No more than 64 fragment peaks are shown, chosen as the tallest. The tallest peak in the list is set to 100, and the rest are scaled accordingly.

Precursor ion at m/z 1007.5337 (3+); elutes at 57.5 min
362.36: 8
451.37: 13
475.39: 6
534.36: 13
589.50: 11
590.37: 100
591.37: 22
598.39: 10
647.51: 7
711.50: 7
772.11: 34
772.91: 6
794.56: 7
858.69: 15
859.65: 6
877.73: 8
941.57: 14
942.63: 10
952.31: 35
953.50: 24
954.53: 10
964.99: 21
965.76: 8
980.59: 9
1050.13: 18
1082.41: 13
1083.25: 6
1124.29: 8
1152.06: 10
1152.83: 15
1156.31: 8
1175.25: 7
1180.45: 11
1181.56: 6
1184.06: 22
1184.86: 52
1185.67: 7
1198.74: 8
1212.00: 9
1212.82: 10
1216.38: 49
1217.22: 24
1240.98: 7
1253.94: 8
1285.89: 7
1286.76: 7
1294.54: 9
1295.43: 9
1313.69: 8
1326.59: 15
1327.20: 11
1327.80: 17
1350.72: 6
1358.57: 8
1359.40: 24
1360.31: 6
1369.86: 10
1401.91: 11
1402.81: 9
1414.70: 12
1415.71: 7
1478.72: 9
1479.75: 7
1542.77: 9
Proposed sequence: (+304.21)-GLDPERIIGATDSSGELM(+15.99)FLM(+15.99)K(+304.21)
Conf.: 99%
Modified residues: an iTRAQ 8-plex tag on the N-terminus, oxidation on M18, oxidation on M21 and an iTRAQ 8-plex tag on K22
Formula: C117[13C]14H218N32[15N]2O42S2
Monoisotopic mass: 3019.5820 Da
Precursor error: -0.9 ppm
Bond coverage: 10 of 21
Fragment ions:
590.37 b3
1216.38 y19^2
952.31 b16^2
772.11 b12^2
591.37 b3 M+1
858.69 y4
451.37 y1
1082.41 b18^2
598.39 y2
1478.72 y10
1542.77 b12
1212.00 b20^2
1198.74 b8
362.36 b1
711.50 y3
1479.75 y10 M+1
1285.89 b21^2
859.65 y4 M+1
475.39 b2

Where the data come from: The sample comes from Rattus rattus. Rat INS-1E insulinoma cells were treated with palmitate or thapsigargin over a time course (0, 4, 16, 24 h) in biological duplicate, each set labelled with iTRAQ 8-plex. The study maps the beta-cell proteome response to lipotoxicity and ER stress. Sample conditions: material: INS-1E insulinoma cells; strain: INS-1E. Protease for the digest: trypsin. Instrument used: LTQ Orbitrap Velos. Fragmentation used: CID. Fragment tolerance: 0.5 m/z.